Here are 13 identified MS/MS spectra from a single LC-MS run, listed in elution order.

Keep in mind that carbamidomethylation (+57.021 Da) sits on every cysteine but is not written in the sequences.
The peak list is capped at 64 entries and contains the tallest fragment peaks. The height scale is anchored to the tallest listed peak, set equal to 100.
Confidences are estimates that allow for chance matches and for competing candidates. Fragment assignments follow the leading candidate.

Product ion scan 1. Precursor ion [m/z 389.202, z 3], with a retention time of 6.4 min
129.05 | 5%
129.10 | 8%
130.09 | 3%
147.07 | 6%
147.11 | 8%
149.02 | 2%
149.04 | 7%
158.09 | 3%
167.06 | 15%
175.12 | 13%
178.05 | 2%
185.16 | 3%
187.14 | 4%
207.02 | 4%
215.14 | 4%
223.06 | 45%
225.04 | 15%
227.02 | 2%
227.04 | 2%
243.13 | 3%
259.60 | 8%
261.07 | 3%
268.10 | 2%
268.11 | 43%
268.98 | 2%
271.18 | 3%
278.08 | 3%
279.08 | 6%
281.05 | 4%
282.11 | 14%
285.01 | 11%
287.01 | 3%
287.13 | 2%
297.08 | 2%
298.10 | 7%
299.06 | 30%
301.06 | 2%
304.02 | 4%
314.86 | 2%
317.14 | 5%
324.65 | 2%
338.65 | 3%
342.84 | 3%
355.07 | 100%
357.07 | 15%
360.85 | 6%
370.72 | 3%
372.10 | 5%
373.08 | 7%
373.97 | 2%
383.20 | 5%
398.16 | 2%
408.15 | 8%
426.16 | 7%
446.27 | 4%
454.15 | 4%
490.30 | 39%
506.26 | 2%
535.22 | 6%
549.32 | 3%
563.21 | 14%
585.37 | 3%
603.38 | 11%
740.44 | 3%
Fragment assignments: 175.12: y1, 490.30: y4, 603.38: y5, 740.44: y6, 370.72: y6^2+, 298.10: b2, 426.16: b3, 563.21: b4, 282.11: b4^2+, 338.65: b5^2+, 158.09: y1-NH3, 271.18: y2-NH3, 585.37: y5-H2O, 506.26: y8-NH3^2+, 408.15: b3-H2O, 398.16: a3, 535.22: a4, 383.20: precursor-H2O^3+
Best hit: HCQHLTTLR - high, 99%
Modifications: only the fixed ones; Theoretical neutral mass: 1164.5822 Da; Intensity explained: 26%; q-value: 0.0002; Source protein: NACHT, LRR and PYD domains-containing protein 9 (NLRP9, Q7RTR0); Taxon: Homo sapiens; Neutral mass: 1164.584 Da

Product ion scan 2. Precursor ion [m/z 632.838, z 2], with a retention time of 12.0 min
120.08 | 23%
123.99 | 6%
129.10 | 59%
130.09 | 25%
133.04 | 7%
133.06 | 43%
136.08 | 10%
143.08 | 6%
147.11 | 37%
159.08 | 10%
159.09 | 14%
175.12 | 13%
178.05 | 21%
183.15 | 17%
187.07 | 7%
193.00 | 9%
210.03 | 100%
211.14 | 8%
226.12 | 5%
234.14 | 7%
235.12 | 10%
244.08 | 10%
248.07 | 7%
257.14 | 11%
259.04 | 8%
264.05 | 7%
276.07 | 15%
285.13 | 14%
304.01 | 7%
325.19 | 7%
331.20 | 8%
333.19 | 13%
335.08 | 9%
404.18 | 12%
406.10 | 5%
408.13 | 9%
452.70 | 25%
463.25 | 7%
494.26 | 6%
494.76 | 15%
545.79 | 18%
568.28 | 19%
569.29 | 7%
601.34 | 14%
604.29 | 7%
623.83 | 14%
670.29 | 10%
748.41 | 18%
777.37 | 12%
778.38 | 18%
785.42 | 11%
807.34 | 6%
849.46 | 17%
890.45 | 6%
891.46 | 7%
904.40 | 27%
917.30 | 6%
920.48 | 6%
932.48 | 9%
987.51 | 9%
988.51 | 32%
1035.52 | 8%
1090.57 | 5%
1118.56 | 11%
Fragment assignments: 147.11: y1, 333.19: y2, 785.42: b6, 932.48: b7, 1118.56: b8, 129.10: y1-H2O, 130.09: y1-NH3, 1090.57: a8, 623.83: precursor-H2O^2+, 120.08: Imm-F, 159.09: Imm-W
Best hit: ELRKEEFWK - fairly high, 90%
Modifications: none; Theoretical neutral mass: 1263.6612 Da; Intensity explained: 24%; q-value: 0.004; Source protein: NACHT, LRR and PYD domains-containing protein 9 (NLRP9, Q7RTR0); Taxon: Homo sapiens; Neutral mass: 1263.661 Da

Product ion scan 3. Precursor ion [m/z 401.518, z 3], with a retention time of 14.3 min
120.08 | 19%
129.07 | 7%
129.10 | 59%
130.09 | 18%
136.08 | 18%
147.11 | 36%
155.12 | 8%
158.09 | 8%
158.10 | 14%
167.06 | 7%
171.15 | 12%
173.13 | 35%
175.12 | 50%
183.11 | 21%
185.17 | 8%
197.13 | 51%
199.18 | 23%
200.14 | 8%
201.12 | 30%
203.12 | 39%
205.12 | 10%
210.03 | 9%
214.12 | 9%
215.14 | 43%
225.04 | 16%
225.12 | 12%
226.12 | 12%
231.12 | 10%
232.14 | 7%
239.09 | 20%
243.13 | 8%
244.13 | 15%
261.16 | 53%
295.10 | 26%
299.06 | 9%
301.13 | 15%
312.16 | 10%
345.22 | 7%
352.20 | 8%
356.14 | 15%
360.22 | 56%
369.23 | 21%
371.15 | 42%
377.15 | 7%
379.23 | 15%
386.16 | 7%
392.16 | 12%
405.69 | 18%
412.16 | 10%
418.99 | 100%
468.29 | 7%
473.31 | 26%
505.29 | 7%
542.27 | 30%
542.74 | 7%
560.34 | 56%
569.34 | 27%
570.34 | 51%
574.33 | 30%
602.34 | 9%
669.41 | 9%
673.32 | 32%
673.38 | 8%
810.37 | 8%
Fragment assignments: 175.12: y1, 542.27: y4, 673.32: y5, 810.37: y6, 405.69: y6^2+, 158.09: y1-NH3, 542.74: y8-NH3^2+, 120.08: Imm-F, 136.08: Imm-Y
Best hit: TQYHMGYFR - fairly high, 90%
Modifications: none; Theoretical neutral mass: 1201.5339 Da; Intensity explained: 14%; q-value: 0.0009; Source protein: Histone PARylation factor 1 (HPF1, Q9NWY4); Taxon: Homo sapiens; Neutral mass: 1201.532 Da

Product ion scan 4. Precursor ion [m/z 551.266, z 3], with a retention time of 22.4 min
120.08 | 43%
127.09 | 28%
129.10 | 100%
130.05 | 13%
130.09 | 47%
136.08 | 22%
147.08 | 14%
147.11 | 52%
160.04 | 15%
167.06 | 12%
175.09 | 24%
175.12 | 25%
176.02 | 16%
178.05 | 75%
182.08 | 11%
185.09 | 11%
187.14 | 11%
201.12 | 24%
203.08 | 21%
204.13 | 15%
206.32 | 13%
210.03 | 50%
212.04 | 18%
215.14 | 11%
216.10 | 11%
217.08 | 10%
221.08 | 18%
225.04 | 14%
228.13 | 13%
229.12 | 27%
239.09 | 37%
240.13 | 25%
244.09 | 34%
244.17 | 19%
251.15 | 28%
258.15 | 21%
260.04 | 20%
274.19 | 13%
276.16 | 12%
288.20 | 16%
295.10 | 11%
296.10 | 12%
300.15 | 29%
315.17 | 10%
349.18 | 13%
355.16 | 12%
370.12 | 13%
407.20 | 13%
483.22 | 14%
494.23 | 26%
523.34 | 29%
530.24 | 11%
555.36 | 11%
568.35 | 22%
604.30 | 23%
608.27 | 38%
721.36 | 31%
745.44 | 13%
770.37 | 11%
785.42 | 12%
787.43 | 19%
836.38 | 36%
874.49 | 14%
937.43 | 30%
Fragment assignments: 147.11: y1, 276.16: y2, 407.20: y3, 494.23: y4, 608.27: y5, 721.36: y6, 836.38: y7, 937.43: y8, 258.15: b2, 129.10: y1-H2O, 130.09: y1-NH3, 240.13: b2-H2O, 355.16: b3-H2O, 483.22: b4-H2O, 349.18: b6-H2O^2+, 315.17: LNS internal
Best hit: EKDQLTTDLNSMEK - high, 99%
Modifications: none; Theoretical neutral mass: 1650.7771 Da; Intensity explained: 33%; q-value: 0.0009; Source protein: Transforming acidic coiled-coil-containing protein 3 (TACC3, Q9Y6A5); Taxon: Homo sapiens; Neutral mass: 1650.776 Da

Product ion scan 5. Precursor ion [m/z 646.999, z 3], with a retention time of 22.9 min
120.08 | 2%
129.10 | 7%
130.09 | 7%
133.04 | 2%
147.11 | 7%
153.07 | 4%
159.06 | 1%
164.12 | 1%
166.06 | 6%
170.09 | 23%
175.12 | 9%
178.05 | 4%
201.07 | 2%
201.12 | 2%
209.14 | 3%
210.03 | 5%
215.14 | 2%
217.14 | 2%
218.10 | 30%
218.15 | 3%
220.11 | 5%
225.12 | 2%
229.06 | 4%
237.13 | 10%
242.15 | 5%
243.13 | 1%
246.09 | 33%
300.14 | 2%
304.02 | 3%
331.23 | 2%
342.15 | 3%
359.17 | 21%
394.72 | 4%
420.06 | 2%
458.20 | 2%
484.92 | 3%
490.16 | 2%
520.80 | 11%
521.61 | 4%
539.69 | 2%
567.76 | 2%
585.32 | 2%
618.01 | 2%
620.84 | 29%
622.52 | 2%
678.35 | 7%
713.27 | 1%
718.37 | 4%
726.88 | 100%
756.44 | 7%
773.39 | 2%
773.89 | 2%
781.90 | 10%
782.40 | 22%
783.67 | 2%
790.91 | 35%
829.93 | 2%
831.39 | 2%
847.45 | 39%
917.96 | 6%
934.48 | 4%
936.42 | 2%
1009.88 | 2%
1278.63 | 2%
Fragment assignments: 175.12: y1, 756.44: y8, 520.80: y10^2+, 585.32: y11^2+, 620.84: y12^2+, 678.35: y13^2+, 726.88: y14^2+, 790.91: y15^2+, 847.45: y16^2+, 246.09: b2, 359.17: b3, 718.37: y14-NH3^2+, 781.90: y15-H2O^2+, 782.40: y15-NH3^2+, 229.06: b2-NH3, 342.15: b3-NH3, 218.10: a2, 242.15: IQ internal
Best hit: NMIQPDAEQRPSAAALAR - high, 99%
Modifications: none; Theoretical neutral mass: 1937.9741 Da; Intensity explained: 70%; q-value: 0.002; Source protein: Wee1-like protein kinase 2 (WEE2, P0C1S8); Taxon: Homo sapiens; Neutral mass: 1937.975 Da

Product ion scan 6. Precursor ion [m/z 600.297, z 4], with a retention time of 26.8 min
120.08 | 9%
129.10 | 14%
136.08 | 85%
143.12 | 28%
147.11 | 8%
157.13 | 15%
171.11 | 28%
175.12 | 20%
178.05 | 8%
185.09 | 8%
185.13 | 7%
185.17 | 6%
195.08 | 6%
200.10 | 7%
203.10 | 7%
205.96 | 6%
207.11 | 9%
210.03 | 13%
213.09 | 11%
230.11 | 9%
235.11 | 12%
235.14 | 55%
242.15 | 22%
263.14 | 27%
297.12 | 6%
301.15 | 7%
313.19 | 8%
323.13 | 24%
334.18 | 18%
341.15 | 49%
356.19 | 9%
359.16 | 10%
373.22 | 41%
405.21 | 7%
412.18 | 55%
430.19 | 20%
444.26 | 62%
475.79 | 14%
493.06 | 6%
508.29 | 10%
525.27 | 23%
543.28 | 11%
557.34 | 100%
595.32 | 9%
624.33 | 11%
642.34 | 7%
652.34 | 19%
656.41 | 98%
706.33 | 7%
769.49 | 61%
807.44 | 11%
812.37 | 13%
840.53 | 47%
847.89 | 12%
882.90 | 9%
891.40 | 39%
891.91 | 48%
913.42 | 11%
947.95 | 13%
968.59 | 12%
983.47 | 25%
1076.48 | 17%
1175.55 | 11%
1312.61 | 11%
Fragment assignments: 175.12: y1, 508.29: y4, 595.32: y5, 652.34: y6, 812.37: y7, 913.42: y8, 1076.48: y9, 1175.55: y10, 1312.61: y11, 847.89: y15^2+, 891.40: y16^2+, 947.95: y17^2+, 983.47: y18^2+, 263.14: b2, 334.18: b3, 235.14: a2, 242.15: AVA internal, 405.21: YAVA internal, 136.08: Imm-Y, 891.91: y16^2+ isotope
Best hit: VYAVAISGSTHHVYTCGSGYIR - high, 99%
Modifications: only the fixed ones; Theoretical neutral mass: 2397.1536 Da; Intensity explained: 34%; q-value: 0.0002; Source protein: Transducin-like enhancer protein 7 (TLE7, A0A1W2PR48); Taxon: Homo sapiens; Neutral mass: 2397.159 Da
Likely also present: ETQALVLAPTR/2 at m/z 599.85, with 359.16: b3, 373.22: y3, 430.19: b4, 444.26: y4, 543.28: b5, 557.34: y5, 642.34: b6, 656.41: y6, 769.49: y7, 840.53: y8, 968.59: y9

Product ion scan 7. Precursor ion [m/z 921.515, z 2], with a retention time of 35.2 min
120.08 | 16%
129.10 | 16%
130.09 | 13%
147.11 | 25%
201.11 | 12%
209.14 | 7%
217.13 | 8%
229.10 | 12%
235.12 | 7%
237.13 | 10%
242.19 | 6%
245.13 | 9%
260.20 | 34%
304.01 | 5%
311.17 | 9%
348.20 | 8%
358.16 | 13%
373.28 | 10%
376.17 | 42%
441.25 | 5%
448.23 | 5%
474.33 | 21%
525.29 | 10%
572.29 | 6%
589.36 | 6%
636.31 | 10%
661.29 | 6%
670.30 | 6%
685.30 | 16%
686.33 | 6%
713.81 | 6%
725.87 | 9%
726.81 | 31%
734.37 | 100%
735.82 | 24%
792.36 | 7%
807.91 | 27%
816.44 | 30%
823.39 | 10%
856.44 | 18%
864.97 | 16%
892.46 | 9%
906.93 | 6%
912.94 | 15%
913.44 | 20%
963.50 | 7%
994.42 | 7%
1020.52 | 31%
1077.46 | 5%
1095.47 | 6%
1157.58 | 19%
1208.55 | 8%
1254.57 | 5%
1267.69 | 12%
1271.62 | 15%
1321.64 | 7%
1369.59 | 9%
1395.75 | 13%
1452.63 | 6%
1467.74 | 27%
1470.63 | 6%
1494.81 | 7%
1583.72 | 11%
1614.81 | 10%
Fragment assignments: 525.29: y4, 1267.69: y11, 1395.75: y12, 1494.81: y13, 816.44: y14^2+, 864.97: y15^2+, 348.20: b3
Best hit: IPHVQGMSQILIHVNR - fairly high, 90%
Modifications: none; Theoretical neutral mass: 1841.0094 Da; Intensity explained: 11%; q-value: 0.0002; Source protein: KH domain-containing protein 3 (KHDC3L, Q587J8); Taxon: Homo sapiens; Neutral mass: 1841.015 Da
Likely also present: MPFPVNHGASSEDTLLK/2 at m/z 921.96, with 147.11: y1, 229.10: b2, 260.20: y2, 373.28: y3, 376.17: b3, 474.33: y4, 572.29: b5, 589.36: y5, 686.33: b6, 823.39: b7, 892.46: y8, 963.50: y9, 1020.52: y10, 1157.58: y11, 1271.62: y12, 1369.59: b13, 1467.74: y14, 1470.63: b14, 1583.72: b15, 1614.81: y15

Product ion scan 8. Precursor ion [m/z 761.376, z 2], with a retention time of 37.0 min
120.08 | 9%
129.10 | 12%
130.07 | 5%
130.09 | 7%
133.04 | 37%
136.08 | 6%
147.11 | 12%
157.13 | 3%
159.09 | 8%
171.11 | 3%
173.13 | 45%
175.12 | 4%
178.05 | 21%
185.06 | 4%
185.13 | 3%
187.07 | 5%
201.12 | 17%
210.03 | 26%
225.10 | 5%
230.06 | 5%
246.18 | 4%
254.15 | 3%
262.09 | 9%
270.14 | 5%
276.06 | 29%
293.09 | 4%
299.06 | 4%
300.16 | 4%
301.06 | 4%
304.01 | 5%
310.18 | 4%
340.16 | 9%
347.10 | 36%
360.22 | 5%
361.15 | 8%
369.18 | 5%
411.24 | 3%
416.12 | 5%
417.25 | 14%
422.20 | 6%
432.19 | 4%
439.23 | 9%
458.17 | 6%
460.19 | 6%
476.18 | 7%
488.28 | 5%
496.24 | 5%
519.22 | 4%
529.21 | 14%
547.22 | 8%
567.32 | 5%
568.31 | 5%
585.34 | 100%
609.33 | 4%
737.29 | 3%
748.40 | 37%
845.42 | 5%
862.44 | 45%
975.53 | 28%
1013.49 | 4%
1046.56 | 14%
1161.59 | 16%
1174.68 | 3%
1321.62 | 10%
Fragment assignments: 147.11: y1, 246.18: y2, 360.22: y3, 417.25: y4, 488.28: y5, 585.34: y6, 748.40: y7, 862.44: y8, 975.53: y9, 1046.56: y10, 1161.59: y11, 1321.62: y12, 201.12: b2, 361.15: b3, 476.18: b4, 547.22: b5, 129.10: y1-H2O, 130.09: y1-NH3, 568.31: y6-NH3, 845.42: y8-NH3, 458.17: b4-H2O, 529.21: b5-H2O, 173.13: a2, 519.22: a5, 157.13: AL-CO internal, 185.13: AL internal, 187.07: DA internal, 276.06: CD internal, 300.16: DAL internal, 340.16: PAGN internal, 347.10: CDA internal, 439.23: PAGNV internal, 460.19: LCDA internal, 133.04: Imm-C(cam), 136.08: Imm-Y
Best hit: SLCDALNYPAGNVK - high, 99%
Modifications: only the fixed ones; Theoretical neutral mass: 1520.7293 Da; Intensity explained: 77%; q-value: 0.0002; Source protein: NACHT, LRR and PYD domains-containing protein 4 (NLRP4, Q96MN2); Taxon: Homo sapiens; Neutral mass: 1520.737 Da

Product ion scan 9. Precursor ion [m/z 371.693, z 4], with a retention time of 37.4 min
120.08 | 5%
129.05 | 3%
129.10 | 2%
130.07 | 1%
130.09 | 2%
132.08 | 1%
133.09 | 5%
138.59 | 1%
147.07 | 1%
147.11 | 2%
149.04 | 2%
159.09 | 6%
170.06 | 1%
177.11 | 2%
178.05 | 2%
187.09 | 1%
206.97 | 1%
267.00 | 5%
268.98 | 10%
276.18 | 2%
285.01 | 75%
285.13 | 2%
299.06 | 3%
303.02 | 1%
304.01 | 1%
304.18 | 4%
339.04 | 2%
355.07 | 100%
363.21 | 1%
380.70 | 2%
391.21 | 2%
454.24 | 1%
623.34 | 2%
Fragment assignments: 147.11: y1, 623.34: y5, 380.70: y6^2+, 454.24: y7^2+, 304.18: b2, 391.21: b3, 129.10: y1-H2O, 130.09: y1-NH3, 276.18: a2, 363.21: a3, 120.08: Imm-F, 159.09: Imm-W
Best hit: RFSWFHSEFLK - fairly high, 90%
Modifications: none; Theoretical neutral mass: 1482.7408 Da; Intensity explained: 12%; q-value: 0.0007; Source protein: KH domain-containing protein 3 (KHDC3L, Q587J8); Taxon: Homo sapiens; Neutral mass: 1482.743 Da

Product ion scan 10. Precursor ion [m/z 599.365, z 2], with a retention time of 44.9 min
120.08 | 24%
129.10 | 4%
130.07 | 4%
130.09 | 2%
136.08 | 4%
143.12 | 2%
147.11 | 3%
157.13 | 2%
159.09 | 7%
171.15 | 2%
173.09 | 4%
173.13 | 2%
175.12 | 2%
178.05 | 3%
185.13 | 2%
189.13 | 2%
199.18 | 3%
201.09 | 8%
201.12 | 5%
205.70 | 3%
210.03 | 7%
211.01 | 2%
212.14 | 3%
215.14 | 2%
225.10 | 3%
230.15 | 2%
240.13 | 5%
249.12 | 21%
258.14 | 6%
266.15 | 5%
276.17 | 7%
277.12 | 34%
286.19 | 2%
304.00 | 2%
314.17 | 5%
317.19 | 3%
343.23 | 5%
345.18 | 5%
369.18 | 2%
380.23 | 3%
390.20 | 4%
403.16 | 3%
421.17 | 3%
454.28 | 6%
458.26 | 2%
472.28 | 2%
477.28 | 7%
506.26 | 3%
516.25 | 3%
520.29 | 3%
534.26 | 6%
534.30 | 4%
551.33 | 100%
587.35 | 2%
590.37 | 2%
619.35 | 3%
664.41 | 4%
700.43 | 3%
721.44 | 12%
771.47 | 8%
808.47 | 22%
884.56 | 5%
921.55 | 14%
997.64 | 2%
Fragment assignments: 147.11: y1, 587.35: y5, 700.43: y6, 771.47: y7, 884.56: y8, 997.64: y9, 201.09: b2, 314.17: b3, 129.10: y1-H2O, 130.09: y1-NH3, 173.09: a2
Best hit: AEILALQQALK - fairly high, 90%
Modifications: none; Theoretical neutral mass: 1196.7129 Da; Intensity explained: 10%; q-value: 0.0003; Source protein: Citron Rho-interacting kinase (CIT, O14578); Taxon: Homo sapiens; Neutral mass: 1196.715 Da

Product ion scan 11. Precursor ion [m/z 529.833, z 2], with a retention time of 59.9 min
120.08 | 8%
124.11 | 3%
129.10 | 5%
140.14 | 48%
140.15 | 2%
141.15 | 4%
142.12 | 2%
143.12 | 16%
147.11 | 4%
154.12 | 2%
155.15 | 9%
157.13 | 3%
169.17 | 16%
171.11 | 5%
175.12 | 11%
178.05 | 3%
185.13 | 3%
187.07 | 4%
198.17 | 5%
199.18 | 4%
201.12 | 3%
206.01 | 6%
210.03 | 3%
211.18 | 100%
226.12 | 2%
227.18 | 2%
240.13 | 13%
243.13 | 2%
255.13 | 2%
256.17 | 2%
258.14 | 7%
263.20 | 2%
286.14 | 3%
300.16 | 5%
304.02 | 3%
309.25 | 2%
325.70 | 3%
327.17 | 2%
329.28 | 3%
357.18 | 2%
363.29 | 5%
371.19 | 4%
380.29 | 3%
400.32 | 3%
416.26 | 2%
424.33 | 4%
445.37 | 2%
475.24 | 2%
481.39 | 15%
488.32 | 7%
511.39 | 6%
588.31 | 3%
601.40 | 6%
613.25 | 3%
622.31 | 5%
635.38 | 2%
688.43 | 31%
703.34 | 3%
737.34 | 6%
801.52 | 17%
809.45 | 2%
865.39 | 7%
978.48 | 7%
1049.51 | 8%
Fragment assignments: 175.12: y1, 488.32: y4, 601.40: y5, 688.43: y6, 801.52: y7, 258.14: b3, 240.13: b3-H2O
Best hit: GSILSLSLLR - high, 99%
Modifications: none; Theoretical neutral mass: 1057.6495 Da; Intensity explained: 19%; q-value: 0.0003; Source protein: Alpha-mannosidase 2C1 (MAN2C1, Q9NTJ4); Taxon: Homo sapiens; Neutral mass: 1057.651 Da
Likely also present: AVDALAALQDFYHR/3 at m/z 530.61, with 171.11: b2, 286.14: b3, 357.18: b4, 475.24: y3, 622.31: y4, 737.34: y5, 865.39: y6, 978.48: y7, 1049.51: y8

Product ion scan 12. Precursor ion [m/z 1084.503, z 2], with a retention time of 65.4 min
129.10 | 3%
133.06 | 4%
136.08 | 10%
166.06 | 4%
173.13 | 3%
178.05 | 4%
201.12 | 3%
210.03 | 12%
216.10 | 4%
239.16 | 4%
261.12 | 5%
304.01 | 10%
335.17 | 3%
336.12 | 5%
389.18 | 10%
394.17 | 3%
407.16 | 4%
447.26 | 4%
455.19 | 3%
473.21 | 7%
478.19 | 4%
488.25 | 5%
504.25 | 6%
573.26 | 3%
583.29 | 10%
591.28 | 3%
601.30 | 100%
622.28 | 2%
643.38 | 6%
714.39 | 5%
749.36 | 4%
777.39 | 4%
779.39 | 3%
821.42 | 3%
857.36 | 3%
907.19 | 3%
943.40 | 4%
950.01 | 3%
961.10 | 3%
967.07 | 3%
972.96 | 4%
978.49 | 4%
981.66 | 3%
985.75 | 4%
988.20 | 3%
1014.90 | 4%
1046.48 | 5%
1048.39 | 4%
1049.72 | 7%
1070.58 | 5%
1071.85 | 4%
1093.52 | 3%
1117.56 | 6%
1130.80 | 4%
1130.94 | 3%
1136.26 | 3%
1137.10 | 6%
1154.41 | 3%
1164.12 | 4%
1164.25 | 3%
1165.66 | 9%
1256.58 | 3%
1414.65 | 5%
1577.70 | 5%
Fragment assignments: 504.25: y4, 601.30: y5, 714.39: y6, 978.49: y8, 1093.52: y9, 1256.58: y10, 1414.65: y12, 1577.70: y13, 478.19: b5, 591.28: b6, 129.10: y1-H2O, 389.18: y3-H2O, 583.29: y5-H2O, 573.26: b6-H2O, 336.12: GYD internal, 407.16: AGYD internal, 455.19: PPME internal, 136.08: Imm-Y
Best hit: AAGYDLYSAYDYTIPPMEK - high, 99%
Modifications: none; Theoretical neutral mass: 2166.9820 Da; Intensity explained: 48%; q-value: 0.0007; Source protein: Deoxyuridine 5'-triphosphate nucleotidohydrolase, mitochondrial (DUT, P33316); Taxon: Homo sapiens; Neutral mass: 2166.991 Da

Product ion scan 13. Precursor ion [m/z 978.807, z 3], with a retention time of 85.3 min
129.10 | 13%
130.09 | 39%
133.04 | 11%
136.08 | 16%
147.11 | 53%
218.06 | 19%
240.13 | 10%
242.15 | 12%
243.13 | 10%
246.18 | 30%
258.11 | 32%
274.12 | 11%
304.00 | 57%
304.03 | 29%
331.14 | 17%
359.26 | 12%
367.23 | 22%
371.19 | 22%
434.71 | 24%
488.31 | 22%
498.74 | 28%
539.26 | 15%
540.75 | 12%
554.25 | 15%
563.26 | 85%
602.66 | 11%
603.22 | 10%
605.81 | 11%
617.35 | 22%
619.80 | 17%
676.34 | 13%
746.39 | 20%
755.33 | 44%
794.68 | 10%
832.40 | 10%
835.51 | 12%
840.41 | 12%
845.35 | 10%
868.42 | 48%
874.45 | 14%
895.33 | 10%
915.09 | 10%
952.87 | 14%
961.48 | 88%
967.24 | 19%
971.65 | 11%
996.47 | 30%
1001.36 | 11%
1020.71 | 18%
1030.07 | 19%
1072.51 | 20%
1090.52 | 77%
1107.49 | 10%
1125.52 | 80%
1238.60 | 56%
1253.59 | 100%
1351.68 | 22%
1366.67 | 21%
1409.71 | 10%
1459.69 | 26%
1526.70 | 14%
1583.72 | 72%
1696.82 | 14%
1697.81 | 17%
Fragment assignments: 147.11: y1, 246.18: y2, 359.26: y3, 488.31: y4, 617.35: y5, 746.39: y6, 874.45: y7, 961.48: y8, 1090.52: y9, 1253.59: y10, 1366.67: y11, 1526.70: y12, 1583.72: y13, 1696.82: y14, 539.26: b6, 755.33: b8, 868.42: b9, 434.71: b9^2+, 996.47: b10, 498.74: b10^2+, 1125.52: b11, 563.26: b11^2+, 1238.60: b12, 619.80: b12^2+, 1351.68: b13, 676.34: b13^2+, 129.10: y1-H2O, 130.09: y1-NH3, 1072.51: y9-H2O, 1107.49: b11-H2O, 554.25: b11-H2O^2+, 832.40: b16-H2O^2+, 218.06: GC internal, 242.15: LQ internal, 243.13: EL internal, 258.11: QE internal, 274.12: CL internal, 331.14: LGC internal, 371.19: LQE internal, 133.04: Imm-C(cam), 136.08: Imm-Y
Best hit: GGHSTVTDLQELLGCLYESQEEELVK - high, 99%
Modifications: only the fixed ones; Theoretical neutral mass: 2933.3964 Da; Intensity explained: 78%; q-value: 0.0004; Source protein: NACHT, LRR and PYD domains-containing protein 2 (NLRP2, Q9NX02); Taxon: Homo sapiens; Neutral mass: 2933.399 Da

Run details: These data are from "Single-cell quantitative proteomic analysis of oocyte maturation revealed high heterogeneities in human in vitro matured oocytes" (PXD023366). Species sampled: Homo sapiens. Experimental condition: material: oocyte (single cell); time: metaphase II; treatment: in vitro maturation. The proteins had been digested by trypsin. The fragmentation method was HCD, and the measurements were made on Q Exactive HF.